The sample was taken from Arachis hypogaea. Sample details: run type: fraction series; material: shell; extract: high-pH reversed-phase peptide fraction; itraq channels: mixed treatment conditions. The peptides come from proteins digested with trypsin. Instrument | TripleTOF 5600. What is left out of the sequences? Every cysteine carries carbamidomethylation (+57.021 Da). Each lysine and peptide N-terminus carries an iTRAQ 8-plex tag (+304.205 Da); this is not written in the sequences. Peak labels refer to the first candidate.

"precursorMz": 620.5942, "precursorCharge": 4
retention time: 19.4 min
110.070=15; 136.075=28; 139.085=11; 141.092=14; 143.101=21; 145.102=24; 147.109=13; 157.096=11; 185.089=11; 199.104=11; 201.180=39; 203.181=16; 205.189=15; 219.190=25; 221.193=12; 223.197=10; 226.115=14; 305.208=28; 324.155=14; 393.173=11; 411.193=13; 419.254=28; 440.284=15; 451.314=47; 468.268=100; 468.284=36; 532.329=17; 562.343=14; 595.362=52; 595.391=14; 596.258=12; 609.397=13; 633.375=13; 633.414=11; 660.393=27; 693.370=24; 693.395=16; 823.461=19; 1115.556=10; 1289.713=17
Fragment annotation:
451.31 → y1 +K
595.36 → y3 +GS
1289.71 → y10
468.27 → b1 +Y
693.40 → b3 +PQ
440.28 → a1
324.16 → int. PPE
596.26 → int. PPESAN
136.08 → imm Y
305.21 → tag ion
Rank 1: YPQPSLVTPPESANVGSK - strong, 90%
Modified residues: only the fixed ones | Error: -4.1 ppm | Explained intensity: 39% | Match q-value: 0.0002 | Neutral mass: 2478.348 Da